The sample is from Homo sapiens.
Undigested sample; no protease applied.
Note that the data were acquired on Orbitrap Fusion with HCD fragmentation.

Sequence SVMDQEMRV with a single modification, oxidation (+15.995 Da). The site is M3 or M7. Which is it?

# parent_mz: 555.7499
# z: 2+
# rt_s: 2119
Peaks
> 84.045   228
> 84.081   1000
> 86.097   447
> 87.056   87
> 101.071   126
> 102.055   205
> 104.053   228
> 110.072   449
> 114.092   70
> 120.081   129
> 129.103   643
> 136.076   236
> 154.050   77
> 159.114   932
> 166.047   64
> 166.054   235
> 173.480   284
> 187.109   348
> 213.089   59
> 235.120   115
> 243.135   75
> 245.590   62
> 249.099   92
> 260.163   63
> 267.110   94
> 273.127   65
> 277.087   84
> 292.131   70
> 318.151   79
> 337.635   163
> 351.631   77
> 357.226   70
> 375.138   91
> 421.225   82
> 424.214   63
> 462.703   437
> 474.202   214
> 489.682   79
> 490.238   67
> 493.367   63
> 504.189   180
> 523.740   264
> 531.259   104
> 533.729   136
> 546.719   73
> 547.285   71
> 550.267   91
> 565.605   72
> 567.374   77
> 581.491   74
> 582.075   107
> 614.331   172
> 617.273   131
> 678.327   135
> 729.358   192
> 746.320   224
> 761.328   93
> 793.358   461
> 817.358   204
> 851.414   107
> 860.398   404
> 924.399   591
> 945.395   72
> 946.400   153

Position of the modification: M7. Written out: SVMDQEM(+15.99)RV. The observation of y4 at 550.267, y5 at 678.327 and y6 at 793.358 is consistent with M7 and inconsistent with M3.

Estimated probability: 0.99
Ions assigned: 84.045 [immonium E-H2O] | 101.071 [immonium Q] | 102.055 [immonium E] | 104.053 [immonium M] | 159.114 [a2] | 187.109 [b2] | 318.151 [b3] | 357.226 [y3-CH4SO] | 375.138 [internal-MDQ] | 421.225 [y3] | 462.703 [y7^2] | 474.202 [internal-VMDQ] | 550.267 [y4] | 614.331 [y5-CH4SO] | 678.327 [y5] | 729.358 [y6-CH4SO] | 793.358 [y6] | 860.398 [y7-CH4SO] | 924.399 [y7]